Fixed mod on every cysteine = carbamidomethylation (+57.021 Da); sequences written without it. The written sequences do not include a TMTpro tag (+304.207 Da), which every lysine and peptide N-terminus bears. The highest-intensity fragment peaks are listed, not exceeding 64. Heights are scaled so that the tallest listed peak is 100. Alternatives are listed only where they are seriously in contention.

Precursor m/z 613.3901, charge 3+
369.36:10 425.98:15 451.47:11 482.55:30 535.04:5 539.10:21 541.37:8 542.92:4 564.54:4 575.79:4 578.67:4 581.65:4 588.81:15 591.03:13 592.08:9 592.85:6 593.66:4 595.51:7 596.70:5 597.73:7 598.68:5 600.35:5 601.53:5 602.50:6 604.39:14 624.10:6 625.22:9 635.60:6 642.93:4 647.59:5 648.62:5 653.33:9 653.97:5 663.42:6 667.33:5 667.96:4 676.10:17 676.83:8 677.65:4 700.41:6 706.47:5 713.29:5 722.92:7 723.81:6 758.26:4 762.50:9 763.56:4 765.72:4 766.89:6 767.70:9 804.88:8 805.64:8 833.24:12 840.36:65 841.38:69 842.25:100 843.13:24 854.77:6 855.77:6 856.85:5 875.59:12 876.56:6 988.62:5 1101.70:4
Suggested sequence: KLIIVASQAMR
Assignment confidence: 99%
Mods: only the fixed ones
Calculated mass: 1837.1469 Da
Backbone bonds with an ion: 6 of 10
Protein match: General transcription factor 3C polypeptide 1 (GTF3C1, Q12789)
Location: 148-158
Measured neutral mass: 1837.148 Da
Fragment assignments:
- b1++, 369.36
- b2++, 425.98
- b3++, 482.55
- b4++, 539.10
- b5++, 588.81
- b6++, 624.10
- y6, 663.42
- y7, 762.50
- y7 isotope, 763.56
- y8, 875.59
- y8 isotope, 876.56
- y9, 988.62
- y10, 1101.70

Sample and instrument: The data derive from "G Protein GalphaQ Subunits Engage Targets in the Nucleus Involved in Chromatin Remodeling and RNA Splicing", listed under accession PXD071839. The sample comes from Homo sapiens. Sample details: strain: HEK293A; material: cells; extract: streptavidin pulldown of biotinylated proteins; multiplexed conditions: Galphaq(Q209L)-TurboID, Galphaq(wild type)-TurboID, TurboID-CaaX control. The protease here was trypsin. The peptide ions were fragmented by CID; the mass spectrometer was Orbitrap Fusion. Fragment masses are of low resolution, good to about 0.5 m/z.